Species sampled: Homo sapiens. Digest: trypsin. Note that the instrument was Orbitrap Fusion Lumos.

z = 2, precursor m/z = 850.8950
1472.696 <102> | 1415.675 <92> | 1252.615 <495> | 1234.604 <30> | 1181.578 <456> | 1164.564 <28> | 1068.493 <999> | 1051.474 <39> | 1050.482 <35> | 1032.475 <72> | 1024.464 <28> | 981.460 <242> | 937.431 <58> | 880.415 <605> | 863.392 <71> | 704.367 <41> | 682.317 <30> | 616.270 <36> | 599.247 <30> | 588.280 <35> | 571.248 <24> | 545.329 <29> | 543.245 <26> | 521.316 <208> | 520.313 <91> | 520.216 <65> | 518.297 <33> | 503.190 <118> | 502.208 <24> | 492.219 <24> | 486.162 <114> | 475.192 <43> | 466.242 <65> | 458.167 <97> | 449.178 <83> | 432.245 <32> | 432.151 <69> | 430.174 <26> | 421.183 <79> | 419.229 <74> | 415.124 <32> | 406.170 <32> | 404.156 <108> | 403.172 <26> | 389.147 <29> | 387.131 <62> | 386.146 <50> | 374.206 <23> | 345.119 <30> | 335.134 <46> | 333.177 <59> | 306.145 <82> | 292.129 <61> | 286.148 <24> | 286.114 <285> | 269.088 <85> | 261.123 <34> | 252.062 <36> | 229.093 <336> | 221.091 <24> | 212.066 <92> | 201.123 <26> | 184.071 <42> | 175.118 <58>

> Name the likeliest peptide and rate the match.
NNGYAISTPTSEQYR (confidence 0.99)

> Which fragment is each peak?
1068.493 y9, 880.415 y7, 1252.615 y11, 1181.578 y10, 229.093 b2, 286.114 b3, 981.460 y8, 503.190 b5-NH3, 1472.696 y13, 1415.675 y12, 212.066 b2-NH3, 269.088 b3-NH3, 449.178 b4, 421.183 a4, 863.392 y7-NH3, 432.151 b4-NH3, 466.242 y3, 520.216 b5, 292.129 internal QY, 175.118 y1, 335.134 internal NGY, 1051.474 y9-NH3, 616.270 b6-NH3, 1050.482 y9-H2O, 406.170 internal NGYA, 1234.604 y11-H2O, 682.317 y5, 201.123 internal IS, 502.208 b5-H2O, 492.219 a5, 221.091 internal GY

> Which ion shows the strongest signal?
The signal at m/z 1068.493 corresponds to y9, namely the last 9 residues (STPTSEQYR), charge 1+.